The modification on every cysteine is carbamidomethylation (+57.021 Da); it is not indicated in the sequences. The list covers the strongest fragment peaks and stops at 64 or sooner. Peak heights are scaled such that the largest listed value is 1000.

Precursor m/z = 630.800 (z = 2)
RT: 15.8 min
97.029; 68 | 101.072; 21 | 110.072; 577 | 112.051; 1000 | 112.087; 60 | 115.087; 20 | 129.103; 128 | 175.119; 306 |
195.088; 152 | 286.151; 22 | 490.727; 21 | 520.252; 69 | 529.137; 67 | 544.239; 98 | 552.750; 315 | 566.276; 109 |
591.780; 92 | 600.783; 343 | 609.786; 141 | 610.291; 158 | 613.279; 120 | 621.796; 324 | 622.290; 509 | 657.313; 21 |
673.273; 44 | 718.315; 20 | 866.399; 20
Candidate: EREEEERQR
Conf.: almost certain, 98%
Theoretical neutral mass: 1259.5854 Da
Intensity explained: 31%
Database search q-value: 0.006
Source protein: Uncharacterized protein (LMXM_23_0640, E9AW79)
Protein's organism: Leishmania mexicana
Precursor neutral mass: 1259.585 Da
Order not shown by the fragments: E6-Q8
Fragment assignments:
imm(Q)	101.072
imm(R-NH3)	112.087
y1	175.119
b2	286.151
b4	544.239
y8²⁺	566.276
p-H2O²⁺	621.796
p-NH3²⁺	622.290
b5	673.273

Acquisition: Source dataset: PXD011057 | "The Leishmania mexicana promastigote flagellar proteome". In terms of species, the sample is from Leishmania mexicana MHOM/GT/2001/U1103. Sample details: run type: fraction series; time: promastigote stage; material: deflagellated cell bodies; extract: detergent-soluble (1% octylglucoside supernatant); fraction: gel slice 3. The digest was prepared with trypsin. Run on Q Exactive.